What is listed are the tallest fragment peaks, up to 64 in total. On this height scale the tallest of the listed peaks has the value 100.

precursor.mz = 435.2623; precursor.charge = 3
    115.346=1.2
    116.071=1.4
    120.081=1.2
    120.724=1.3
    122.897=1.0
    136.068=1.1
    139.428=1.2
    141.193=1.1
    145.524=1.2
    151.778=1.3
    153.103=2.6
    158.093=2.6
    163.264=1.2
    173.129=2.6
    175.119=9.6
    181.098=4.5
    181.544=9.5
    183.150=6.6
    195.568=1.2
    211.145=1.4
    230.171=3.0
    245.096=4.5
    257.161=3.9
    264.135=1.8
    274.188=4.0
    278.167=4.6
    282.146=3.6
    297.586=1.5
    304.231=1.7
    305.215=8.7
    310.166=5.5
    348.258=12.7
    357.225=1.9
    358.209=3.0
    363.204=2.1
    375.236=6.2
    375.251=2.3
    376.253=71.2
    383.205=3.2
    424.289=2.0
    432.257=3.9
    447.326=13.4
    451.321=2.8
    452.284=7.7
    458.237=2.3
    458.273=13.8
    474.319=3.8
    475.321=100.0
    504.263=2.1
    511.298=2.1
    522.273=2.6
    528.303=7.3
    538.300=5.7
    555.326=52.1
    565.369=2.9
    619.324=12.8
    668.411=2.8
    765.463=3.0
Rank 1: (tmtpro)-AVPLPM(ox)TVR - confident, 99%
Elemental formula: C52[13C]7H103N13[15N]2O15S
Backbone bonds with an ion: 7 of 8
Observed mass: 1302.765 Da
Order not fixed by the main ion series: P3-L4
Assignments: y1-17 at 158.093, y1 at 175.119, PL-28 internal at 183.150, PL internal at 211.145, PM(ox) internal at 245.096, y2-17 at 257.161, y2 at 274.188, y5-64(2+) at 278.167, whole tag at 305.215, y5(2+) at 310.166, a1 at 348.258, y3-18 at 357.225, y3-17 at 358.209, y3 at 375.236, b1 at 376.253, a2 at 447.326, y4-64 at 458.273, b2 at 475.321, y4-18 at 504.263, y4 at 522.273, y5-64 at 555.326, y5 at 619.324, y6-64 at 668.411, y7-64 at 765.463

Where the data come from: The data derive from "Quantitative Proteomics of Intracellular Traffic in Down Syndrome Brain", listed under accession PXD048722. The biological source of the sample is Mus musculus. The protein sample was treated with trypsin for digestion. Which instrument? Orbitrap Fusion.